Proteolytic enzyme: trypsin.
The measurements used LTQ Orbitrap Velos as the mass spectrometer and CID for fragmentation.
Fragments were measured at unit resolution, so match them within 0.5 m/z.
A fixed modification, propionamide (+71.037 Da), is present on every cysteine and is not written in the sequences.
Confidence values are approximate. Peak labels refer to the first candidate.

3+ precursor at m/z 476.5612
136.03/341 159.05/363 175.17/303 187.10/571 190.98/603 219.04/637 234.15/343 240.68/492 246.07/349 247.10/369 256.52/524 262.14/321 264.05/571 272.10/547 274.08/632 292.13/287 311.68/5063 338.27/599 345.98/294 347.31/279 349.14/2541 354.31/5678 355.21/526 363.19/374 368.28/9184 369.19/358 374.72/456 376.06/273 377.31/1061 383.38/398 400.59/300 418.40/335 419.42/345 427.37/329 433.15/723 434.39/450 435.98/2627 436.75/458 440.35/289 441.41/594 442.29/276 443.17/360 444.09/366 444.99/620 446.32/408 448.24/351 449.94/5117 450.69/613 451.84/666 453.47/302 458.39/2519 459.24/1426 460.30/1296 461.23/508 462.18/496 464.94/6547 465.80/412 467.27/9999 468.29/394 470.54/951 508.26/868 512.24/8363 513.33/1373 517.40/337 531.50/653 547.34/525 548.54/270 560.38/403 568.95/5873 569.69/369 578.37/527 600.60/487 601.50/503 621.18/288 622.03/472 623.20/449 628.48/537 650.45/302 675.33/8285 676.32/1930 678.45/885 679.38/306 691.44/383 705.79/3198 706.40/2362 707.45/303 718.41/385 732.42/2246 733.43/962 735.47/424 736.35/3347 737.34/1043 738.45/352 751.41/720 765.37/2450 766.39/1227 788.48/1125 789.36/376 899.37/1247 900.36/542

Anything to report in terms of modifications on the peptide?
The answer is no.

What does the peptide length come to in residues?
The peptide has 11 residues.

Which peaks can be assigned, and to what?
ion	m/z
Imm-Y	136.03
y2	262.14
b2	292.13
b5-H2O++	311.68
y3	349.14
b6-H2O++	368.28
b6++	377.31
b7-H2O++	449.94
precursor-H2O+++	470.54
b4-H2O	508.26
y4	512.24
y4 iso1	513.33
y9++	568.95
y5	675.33
y5 iso1	676.32
y6	788.48
y6 iso1	789.36
b7-NH3	899.37
b7-NH3 iso1	900.36

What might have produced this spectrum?
QYPHNIYYSSR (confidence 99%)

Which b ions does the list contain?
b2 and b6.